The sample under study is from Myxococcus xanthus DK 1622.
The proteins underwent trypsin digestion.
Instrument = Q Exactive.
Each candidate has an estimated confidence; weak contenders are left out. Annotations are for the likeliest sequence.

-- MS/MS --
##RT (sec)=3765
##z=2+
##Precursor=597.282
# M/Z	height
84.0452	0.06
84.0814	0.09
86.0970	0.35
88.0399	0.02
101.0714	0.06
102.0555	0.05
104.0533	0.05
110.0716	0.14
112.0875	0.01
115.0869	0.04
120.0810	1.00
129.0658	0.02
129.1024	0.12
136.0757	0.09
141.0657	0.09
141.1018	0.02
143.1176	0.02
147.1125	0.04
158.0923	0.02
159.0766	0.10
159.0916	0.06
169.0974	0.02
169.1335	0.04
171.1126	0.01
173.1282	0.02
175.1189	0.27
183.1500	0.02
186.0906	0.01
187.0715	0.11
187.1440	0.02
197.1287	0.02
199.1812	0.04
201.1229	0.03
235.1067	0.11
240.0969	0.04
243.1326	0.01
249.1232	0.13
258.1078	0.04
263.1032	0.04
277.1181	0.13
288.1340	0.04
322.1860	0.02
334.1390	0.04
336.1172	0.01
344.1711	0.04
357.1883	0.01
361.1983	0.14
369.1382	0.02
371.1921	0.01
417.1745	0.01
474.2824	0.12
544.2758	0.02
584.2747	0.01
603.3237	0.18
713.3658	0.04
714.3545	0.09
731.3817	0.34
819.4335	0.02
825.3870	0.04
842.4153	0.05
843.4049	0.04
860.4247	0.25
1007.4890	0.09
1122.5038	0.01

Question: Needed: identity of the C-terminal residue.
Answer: Arginine (R).

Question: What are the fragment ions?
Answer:
175.1189	y1 +R
361.1983	y2 +W
474.2824	y3 +L
603.3237	y4 +E
731.3817	y5 +Q
860.4247	y6 +E
1007.4890	y7 +F
187.0715	b2 +AD
334.1390	b3 +F
158.0923	y1-NH3
344.1711	y2-NH3
713.3658	y5-H2O
714.3545	y5-NH3
357.1883	y5-H2O 2+
842.4153	y6-H2O
843.4049	y6-NH3
159.0766	a2
235.1067	int(DF-CO)
240.0969	int(EQ-H2O)
243.1326	int(EL)
249.1232	int(FE-CO)
258.1078	int(EQ)
263.1032	int(DF)
277.1181	int(FE)
371.1921	int(QEL)
84.0452	Imm-E-H2O
86.0970	Imm-L/I
88.0399	Imm-D
101.0714	Imm-Q
102.0555	Imm-E
112.0875	Imm-R-NH3
120.0810	Imm-F
159.0916	Imm-W

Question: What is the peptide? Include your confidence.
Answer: ADFEQELWR, 0.99

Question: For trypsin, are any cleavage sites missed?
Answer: Missed sites: 0.

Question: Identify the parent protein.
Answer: peptidylprolyl isomerase (MXAN_0469, Q1DF34), residues 67 to 75.

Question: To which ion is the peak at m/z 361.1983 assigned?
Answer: m/z 361.1983: y2, the last 2 residues (WR), charge 1+.